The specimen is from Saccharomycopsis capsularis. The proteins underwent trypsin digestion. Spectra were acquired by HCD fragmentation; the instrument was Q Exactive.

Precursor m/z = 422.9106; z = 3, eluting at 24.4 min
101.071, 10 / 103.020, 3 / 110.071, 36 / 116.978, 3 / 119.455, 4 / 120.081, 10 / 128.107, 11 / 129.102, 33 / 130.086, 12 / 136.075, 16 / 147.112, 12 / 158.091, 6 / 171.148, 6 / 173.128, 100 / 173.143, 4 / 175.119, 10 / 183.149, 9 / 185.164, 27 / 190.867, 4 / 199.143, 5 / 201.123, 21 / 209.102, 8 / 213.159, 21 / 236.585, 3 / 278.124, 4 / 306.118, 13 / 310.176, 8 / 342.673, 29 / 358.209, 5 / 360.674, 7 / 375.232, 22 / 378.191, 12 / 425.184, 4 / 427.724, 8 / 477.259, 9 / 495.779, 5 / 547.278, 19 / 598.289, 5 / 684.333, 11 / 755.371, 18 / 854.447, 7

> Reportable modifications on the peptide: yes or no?
Yes. To report: deamidation on N9.

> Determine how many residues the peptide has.
12 residues long.

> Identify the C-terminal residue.
R, arginine.

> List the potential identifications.
TVLVVAHGN[+0.9840]SLR [0.98]

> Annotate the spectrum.
175.119	y1
375.232	y3
547.278	y5
684.333	y6
342.673	y6++
755.371	y7
378.191	y7++
854.447	y8
427.724	y8++
477.259	y9++
201.123	b2
158.091	y1-NH3
358.209	y3-NH3
173.128	a2
171.148	internal-VV-CO
185.164	internal-VL-CO
199.143	internal-VV
209.102	internal-AH
213.159	internal-VL
110.071	imm H

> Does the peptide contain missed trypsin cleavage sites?
Missed cleavages: none.

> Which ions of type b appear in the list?
b2.

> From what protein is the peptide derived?
phosphoglycerate mutase (2,3-diphosphoglycerate-dependent) (DASC09_027150, A0AAV5QM16, Saccharomycopsis crataegensis), residues 177 to 188.